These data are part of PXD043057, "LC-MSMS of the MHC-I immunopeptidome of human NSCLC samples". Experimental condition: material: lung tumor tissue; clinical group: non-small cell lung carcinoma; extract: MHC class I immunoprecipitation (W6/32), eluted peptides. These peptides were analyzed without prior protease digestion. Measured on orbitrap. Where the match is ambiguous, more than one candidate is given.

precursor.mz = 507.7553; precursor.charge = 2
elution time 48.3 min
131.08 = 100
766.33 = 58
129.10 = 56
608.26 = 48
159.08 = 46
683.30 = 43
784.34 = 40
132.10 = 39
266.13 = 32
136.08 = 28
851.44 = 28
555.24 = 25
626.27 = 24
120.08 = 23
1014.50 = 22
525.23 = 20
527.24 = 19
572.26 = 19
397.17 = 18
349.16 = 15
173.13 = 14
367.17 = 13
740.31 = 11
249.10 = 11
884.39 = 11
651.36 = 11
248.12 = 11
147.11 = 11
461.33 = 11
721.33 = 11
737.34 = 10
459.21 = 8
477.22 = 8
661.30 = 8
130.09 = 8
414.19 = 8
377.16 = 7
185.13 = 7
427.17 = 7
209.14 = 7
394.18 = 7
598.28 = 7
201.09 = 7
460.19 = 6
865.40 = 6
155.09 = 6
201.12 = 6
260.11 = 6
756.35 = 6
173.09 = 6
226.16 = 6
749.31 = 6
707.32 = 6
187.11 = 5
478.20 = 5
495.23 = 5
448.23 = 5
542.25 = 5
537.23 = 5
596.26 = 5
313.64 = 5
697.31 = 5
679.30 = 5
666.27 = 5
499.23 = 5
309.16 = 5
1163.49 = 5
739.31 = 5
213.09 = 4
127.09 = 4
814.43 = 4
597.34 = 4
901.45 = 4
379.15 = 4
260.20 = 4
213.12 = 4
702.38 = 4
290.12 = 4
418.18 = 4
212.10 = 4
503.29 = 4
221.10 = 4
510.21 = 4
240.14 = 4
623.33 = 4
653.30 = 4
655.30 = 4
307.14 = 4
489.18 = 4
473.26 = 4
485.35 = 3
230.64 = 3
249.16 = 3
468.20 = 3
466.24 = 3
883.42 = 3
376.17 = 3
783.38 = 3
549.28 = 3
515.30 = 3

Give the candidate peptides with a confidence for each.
{"SAMQHQTVL": 0.99}

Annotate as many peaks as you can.
y1 132.10; y5 597.34; b2 159.08; b3 290.12; b4 418.18; b5 555.24; b6 683.30; b7 784.34; b8 883.42; b5-H2O 537.23; b6-NH3 666.27; b7-H2O 766.33; b8-H2O 865.40; a2 131.08; a5 527.24; a6 655.30; a7 756.35; prec 1014.50; int HQT-H2O 349.16; int HQT 367.17; int QHQ 394.18; int MQH 397.17; int HQTV 466.24; int AMQH 468.20; int QHQT 495.23; int MQHQ 525.23